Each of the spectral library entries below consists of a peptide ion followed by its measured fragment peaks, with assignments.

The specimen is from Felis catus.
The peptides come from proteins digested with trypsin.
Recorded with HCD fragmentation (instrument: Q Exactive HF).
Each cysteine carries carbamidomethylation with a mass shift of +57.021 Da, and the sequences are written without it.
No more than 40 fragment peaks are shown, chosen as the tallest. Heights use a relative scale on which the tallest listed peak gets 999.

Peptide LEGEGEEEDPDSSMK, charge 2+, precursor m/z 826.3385
129.102 170 y1-H2O
130.050 69
130.087 77 y1-NH3
141.066 63
147.113 187 y1
159.077 93 int. EG-CO
169.061 85 int. EG-H2O
175.119 70
187.072 416 int. EG
201.124 60
213.087 83 int. DP
215.139 641 a2
243.134 434 b2
244.093 98 int. GEG
259.093 70 int. EE
278.154 94 y2
298.104 171 int. EGE-H2O
300.119 75 int. PDS
300.156 200 b3
311.181 62
316.114 128 int. EGE
355.126 86
365.187 105 y3
379.210 60
401.208 74
403.208 78
452.218 291 y4
484.170 81
646.286 103 y6-H2O
654.358 115
664.298 999 y6
676.303 88
724.876 78
762.342 882
779.326 191 y7
897.449 62
908.362 148 y8
1037.418 178 y9
1223.474 216 y11
1409.536 162 y13
Confidence: near certain

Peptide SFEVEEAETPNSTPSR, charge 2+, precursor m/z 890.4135
126.055 108
136.076 103
175.119 236 y1
183.113 126
201.124 219 int. EV-CO
207.113 999 a2
208.290 241
229.119 253 int. EV
235.108 964 b2
259.093 141 int. EE
277.118 194 int. FE
342.179 116 y3-NH3
346.139 125 b3-H2O
359.205 505 y3
364.151 810 b3
388.154 124
430.148 125
431.142 128
460.255 138 y4
463.219 128 b4
501.186 106
502.178 149
527.298 181
616.351 104
632.297 138
758.380 886 y7
841.433 410
844.378 205
859.425 596 y8
903.474 105
904.482 132
988.470 557 y9
1030.475 147
1059.504 601 y10
1161.617 129
1188.547 415 y11
1299.594 113 y12-H2O
1317.598 531 y12
1416.668 197 y13
1584.798 116
Confidence: near certain

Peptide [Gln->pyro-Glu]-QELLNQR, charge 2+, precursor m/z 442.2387
70.066 179
72.082 89
74.061 12
84.045 76 a1
84.081 44
86.097 999 Imm-L/I
101.071 35 Imm-Q
102.056 13 Imm-E
120.081 26
129.102 61
130.086 14
136.076 34
141.103 23
147.113 38
157.097 45
157.134 25
173.128 14
175.119 113 y1
185.092 29
195.077 23
197.129 23
199.180 43
213.087 24 a2
215.084 25
241.082 33 b2
255.145 37
286.150 29 y2-NH3
303.177 78 y2
303.412 15
383.168 22
400.196 62 y3-NH3
417.220 268 y3
513.278 14 y4-NH3
530.305 149 y4
628.411 27
643.388 31 y5
699.454 34
700.391 12
725.428 21
771.439 38
Confidence: near certain